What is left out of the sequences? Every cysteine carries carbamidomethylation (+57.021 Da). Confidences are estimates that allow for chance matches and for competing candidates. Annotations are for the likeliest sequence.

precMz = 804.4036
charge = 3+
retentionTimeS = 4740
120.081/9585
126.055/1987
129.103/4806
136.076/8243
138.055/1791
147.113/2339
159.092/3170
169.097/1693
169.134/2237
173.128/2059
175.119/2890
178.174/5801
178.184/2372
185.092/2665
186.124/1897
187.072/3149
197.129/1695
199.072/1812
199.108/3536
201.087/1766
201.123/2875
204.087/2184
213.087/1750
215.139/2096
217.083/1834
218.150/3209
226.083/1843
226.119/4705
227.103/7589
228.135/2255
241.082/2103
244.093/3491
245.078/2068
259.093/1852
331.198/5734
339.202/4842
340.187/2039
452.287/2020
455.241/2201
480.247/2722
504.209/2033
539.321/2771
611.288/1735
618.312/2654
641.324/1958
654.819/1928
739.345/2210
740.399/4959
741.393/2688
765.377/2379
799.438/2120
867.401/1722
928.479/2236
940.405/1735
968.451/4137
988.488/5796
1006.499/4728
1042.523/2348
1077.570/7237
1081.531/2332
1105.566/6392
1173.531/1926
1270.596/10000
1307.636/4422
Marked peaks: 120.08 [immonium F] | 129.10 [y1-18] | 136.08 [immonium Y] | 147.11 [y1] | 226.12 [b2] | 331.20 [y3] | 339.20 [b3] | 452.29 [b4] | 504.21 [int. PYEN] | 539.32 [b5] | 618.31 [y6] | 765.38 [y7] | 799.44 [b7] | 928.48 [b8] | 1042.52 [b9] | 1173.53 [y11] | 1270.60 [y12]
Match: PQIISPYENVPSSSFFSAEPSK
Estimated confidence: 0.99
Elemental formula: C110H163N25O36; Monoisotopic mass: 2410.1693 Da; Backbone bonds with an ion: 13 of 21

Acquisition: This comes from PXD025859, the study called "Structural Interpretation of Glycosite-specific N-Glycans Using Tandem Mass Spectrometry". Cleaved with trypsin. Spectra were acquired by HCD fragmentation; the instrument was Orbitrap Fusion Lumos.